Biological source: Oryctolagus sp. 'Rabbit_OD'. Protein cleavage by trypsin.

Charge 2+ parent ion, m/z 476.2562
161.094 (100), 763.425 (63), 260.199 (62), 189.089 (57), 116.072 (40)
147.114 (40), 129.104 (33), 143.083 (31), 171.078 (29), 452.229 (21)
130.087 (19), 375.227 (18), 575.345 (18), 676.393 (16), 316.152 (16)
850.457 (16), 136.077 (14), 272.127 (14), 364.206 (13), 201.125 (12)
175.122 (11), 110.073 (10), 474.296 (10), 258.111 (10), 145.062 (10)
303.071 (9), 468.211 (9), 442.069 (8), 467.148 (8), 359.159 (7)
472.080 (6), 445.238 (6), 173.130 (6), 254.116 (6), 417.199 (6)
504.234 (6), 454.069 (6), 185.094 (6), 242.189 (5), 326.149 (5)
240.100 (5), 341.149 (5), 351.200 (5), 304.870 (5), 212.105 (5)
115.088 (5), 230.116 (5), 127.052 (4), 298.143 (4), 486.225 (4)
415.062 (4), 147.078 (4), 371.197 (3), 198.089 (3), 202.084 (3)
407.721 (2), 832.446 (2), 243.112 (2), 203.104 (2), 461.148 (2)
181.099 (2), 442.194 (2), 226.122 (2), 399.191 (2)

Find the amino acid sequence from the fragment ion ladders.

For the precursor at m/z 476.2562 in charge state 2+, the neutral mass is 950.498 Da.

From a start of water plus a proton (19.018), the y ions read from the C-terminal end:
y1 147.114: +128.096 = K
y2 260.199: +113.085 = L/I
y3 375.227: +115.028 = D
y4 474.296: +99.069 = V
y5 575.345: +101.049 = T
y6 676.393: +101.048 = T
y7 763.425: +87.032 = S
y8 850.457: +87.032 = S
Between the last y ion and the whole peptide (MH+): 101.05 = T

The peptide assignment is TSSTTVDLK, for which the calculated mass is 950.492 Da. The ladders do not distinguish L from I.

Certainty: 99%
Ions assigned: {"129.104": "y(1)-H2O", "130.087": "y(1)-NH3", "147.114": "y(1)", "161.094": "a(2)", "171.078": "b(2)-H2O", "173.130": "internal-TV-CO", "185.094": "internal-TT-H2O", "189.089": "b(2)", "201.125": "internal-TV", "203.104": "internal-TT", "242.189": "y(2)-H2O", "258.111": "b(3)-H2O", "260.199": "y(2)", "298.143": "internal-TVD-H2O", "316.152": "internal-TVD", "359.159": "b(4)-H2O", "375.227": "y(3)", "417.199": "internal-TTVD", "474.296": "y(4)", "575.345": "y(5)", "676.393": "y(6)", "763.425": "y(7)", "832.446": "y(8)-H2O", "850.457": "y(8)"}